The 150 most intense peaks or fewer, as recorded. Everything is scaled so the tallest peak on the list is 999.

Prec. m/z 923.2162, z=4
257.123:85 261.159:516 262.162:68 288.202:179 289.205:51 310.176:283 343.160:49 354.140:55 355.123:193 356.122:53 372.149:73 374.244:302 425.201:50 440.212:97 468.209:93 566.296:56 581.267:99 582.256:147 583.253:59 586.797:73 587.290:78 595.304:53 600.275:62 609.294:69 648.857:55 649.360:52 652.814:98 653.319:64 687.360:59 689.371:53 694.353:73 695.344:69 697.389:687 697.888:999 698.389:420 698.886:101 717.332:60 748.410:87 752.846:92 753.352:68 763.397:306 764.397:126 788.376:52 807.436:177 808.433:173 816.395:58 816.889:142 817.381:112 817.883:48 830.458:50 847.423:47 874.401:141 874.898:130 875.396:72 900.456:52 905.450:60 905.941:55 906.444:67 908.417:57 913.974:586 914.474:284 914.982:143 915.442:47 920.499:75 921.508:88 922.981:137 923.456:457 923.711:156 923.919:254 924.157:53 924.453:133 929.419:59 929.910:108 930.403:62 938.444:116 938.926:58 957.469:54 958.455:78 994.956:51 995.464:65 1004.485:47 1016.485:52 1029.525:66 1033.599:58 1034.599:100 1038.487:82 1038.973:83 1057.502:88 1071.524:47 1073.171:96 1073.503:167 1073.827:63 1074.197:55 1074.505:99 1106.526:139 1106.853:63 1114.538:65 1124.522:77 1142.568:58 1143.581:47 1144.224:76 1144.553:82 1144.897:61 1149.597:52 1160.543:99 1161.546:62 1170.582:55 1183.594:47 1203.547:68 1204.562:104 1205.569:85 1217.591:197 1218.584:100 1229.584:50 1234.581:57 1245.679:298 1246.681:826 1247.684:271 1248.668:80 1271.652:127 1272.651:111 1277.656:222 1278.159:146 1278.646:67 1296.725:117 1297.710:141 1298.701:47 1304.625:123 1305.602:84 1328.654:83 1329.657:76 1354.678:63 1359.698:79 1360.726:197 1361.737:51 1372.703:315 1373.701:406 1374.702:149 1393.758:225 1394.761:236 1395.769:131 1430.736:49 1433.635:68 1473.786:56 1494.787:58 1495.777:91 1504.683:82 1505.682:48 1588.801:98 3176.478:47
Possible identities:
* FLLVGDSDVGKGEILASLQDGAAESPYGHPAGIDYK (near certain, 99%)
Modified residues: none | Monoisotopic mass: 3688.8261 Da | Explained intensity: 25% | Backbone bonds with an ion: 23 of 35 | Taxon: Homo sapiens
Peak identities: 310.176 y2, 425.201 y3, 595.304 y5, 763.397 y7, 900.456 y8, 957.469 y9, 1217.591 y11, 609.294 y11(2+), 1304.625 y12, 652.814 y12(2+), 717.332 y13(2+), 1504.683 y14, 752.846 y14(2+), 788.376 y15(2+), 816.889 y16(2+), 874.401 y17(2+), 938.444 y18(2+), 994.956 y19(2+), 1038.487 y20(2+), 1372.703 y27(2+), 915.442 y27(3+), 1073.171 y32(3+), 261.159 b2, 374.244 b3, 847.423 b8, 566.296 b11(2+), 1430.736 b14, 1029.525 b20(2+), 929.419 y18-18(2+), 929.910 y18-17(2+), 372.149 internal QDGA, 262.162 b2 iso1, 653.319 y12(2+) iso1, 753.352 y14(2+) iso1, 764.397 y7 iso1, 874.898 y17(2+) iso1, 875.396 y17(2+) iso2, 995.464 y19(2+) iso1, 1073.503 y32(3+) iso1, 1218.584 y11 iso1, 1505.682 y14 iso1

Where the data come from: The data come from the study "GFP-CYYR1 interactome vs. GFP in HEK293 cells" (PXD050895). The sample derives from Homo sapiens. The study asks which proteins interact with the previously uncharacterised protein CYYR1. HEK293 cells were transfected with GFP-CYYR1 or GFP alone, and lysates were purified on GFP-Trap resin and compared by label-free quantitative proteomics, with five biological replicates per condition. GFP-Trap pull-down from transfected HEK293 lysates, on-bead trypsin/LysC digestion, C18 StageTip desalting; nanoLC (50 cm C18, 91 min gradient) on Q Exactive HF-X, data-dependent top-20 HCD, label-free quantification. Experimental condition: strain: HEK293; material: cell lysate; extract: GFP-Trap affinity pull-down. Cleaved with trypsin. For these measurements the instrument was Q Exactive HF-X and fragmentation was done by HCD.